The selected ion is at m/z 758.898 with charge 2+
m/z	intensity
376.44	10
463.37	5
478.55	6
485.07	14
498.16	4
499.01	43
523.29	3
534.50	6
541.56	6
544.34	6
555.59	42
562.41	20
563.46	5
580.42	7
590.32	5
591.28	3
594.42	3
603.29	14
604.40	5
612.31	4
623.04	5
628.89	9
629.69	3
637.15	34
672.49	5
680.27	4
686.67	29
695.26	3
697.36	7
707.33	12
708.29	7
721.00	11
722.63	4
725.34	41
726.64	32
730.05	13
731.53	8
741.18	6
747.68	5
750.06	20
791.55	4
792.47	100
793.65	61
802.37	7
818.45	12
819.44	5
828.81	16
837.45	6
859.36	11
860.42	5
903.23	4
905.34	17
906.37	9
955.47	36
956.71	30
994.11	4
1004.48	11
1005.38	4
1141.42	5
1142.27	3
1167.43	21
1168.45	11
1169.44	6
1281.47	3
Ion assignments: y1+ (376.44); b4+ (463.37); y2+ (523.29); b5-H2O+ (544.34); b5+ or y3-H2O+ (562.41); y3+ (580.42); y9++ (628.89); y4+ (695.26); a6+ (697.36); b6-H2O+ (707.33); b6-H2O+ 13C (708.29); b6+ (725.34); p-H2O++ (750.06); y5+ (792.47); y5+ 13C (793.65); y6+ (955.47); b10+ (1141.42); b10+ 13C (1142.27)
Likeliest peptide: FLSDVYPDGFK[TMT6plex]
Confidence: confident
Molecular formula: C70[13C]4H106N13[15N]O20
Intensity explained: 42%
Cleavages seen: 8 of 10
Protein match: Propionyl-CoA carboxylase alpha chain, mitochondrial (Pcca, Q91ZA3)
Observed mass: 1515.781 Da
Stretches of unproven order: F1-L2, S3-D4

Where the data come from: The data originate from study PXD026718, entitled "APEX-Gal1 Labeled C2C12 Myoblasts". The sample under study is from Mus musculus. Conditions of this sample: strain: C2C12; material: myoblast cells; treatment: APEX-galectin-1 proximity labeling; extract: streptavidin enrichment of biotinylated proteins. Protease for the digest: trypsin. Fragmentation was carried out by CID, with Orbitrap Fusion as the instrument. Fragment tolerance: 0.5 m/z.